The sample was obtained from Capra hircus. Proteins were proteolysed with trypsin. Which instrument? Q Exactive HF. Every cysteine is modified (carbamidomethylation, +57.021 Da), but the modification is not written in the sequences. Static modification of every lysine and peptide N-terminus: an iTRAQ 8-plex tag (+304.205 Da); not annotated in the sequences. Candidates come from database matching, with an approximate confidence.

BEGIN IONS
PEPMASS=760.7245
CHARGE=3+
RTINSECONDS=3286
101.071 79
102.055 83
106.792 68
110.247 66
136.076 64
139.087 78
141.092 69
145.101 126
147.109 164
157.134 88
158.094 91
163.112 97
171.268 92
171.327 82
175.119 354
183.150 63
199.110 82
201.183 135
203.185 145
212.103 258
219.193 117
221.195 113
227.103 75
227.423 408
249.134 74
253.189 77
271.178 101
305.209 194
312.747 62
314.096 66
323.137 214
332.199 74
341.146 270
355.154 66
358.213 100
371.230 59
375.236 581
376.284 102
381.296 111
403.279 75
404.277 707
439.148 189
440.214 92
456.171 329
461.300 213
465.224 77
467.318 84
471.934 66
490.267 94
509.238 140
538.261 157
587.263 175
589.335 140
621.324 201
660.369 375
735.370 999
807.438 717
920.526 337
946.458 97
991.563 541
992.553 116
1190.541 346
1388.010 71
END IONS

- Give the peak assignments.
    175.119 y1 +R
  375.236 y3 +SL
  490.267 y4 +D
  589.335 y5 +V
  660.369 y6 +A
  807.438 y7 +F
  920.526 y8 +I
  991.563 y9 +A
  404.277 b1 +V
  461.300 b2 +G
  621.324 b3 +C
  735.370 b4 +N
  946.458 b6 +PN
  1190.541 b8 +ED
  158.094 y1-NH3
  271.178 y2-NH3
  358.213 y3-NH3
  376.284 a1
  212.103 int NP
  323.137 int PNE-H2O
  332.199 int AIF
  341.146 int PNE
  456.171 int PNED
  102.055 imm(E)

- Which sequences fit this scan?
  VGCNPNEDVAIFAVDSLR [very strong]

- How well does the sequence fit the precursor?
  Calculated m/z: 760.7247; error: -0.3 ppm.

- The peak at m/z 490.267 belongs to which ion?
  The identity of the m/z 490.267 peak is y4: the last 4 residues (DSLR), charge 1+.